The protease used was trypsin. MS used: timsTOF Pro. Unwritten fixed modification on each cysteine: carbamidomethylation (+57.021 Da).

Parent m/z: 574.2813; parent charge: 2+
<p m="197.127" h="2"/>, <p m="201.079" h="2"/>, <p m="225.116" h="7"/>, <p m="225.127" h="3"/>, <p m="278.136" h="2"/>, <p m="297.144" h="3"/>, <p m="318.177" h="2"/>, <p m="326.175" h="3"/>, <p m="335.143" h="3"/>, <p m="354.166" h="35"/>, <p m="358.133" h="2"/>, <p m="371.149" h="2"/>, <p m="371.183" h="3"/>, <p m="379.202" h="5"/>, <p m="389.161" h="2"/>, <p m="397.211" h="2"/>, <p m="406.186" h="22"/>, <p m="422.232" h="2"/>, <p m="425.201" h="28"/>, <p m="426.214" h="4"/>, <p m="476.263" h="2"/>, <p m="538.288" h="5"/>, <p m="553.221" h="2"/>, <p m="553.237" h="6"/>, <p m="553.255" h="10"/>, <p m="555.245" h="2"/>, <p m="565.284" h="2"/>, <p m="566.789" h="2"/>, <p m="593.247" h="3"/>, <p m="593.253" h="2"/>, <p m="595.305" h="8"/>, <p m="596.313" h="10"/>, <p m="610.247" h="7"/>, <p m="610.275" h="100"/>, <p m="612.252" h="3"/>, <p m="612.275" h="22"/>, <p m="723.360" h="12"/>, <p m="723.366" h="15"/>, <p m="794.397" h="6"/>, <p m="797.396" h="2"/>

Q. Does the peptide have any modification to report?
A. Yes, the peptide has cyclisation to pyroglutamate on the N-terminus.

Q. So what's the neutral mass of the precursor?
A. It comes to 1146.548 Da, via (m/z − 1.00728) × 2.

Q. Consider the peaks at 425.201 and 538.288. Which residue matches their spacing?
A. Spacing 113.087 -> leucine or isoleucine (L/I), residue mass 113.084.

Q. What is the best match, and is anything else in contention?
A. [Gln->pyro-Glu]-QLEALGFACR, 99%

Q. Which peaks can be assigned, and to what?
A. a2 at 197.127, a3 at 326.175, b3 at 354.166, y3-17 at 389.161, a4 at 397.211, y3 at 406.186, b4 at 425.201, b5 at 538.288, y4 at 553.255, y5-17 at 593.247, b6 at 595.305, y5 at 610.275, y6 at 723.360, y7 at 794.397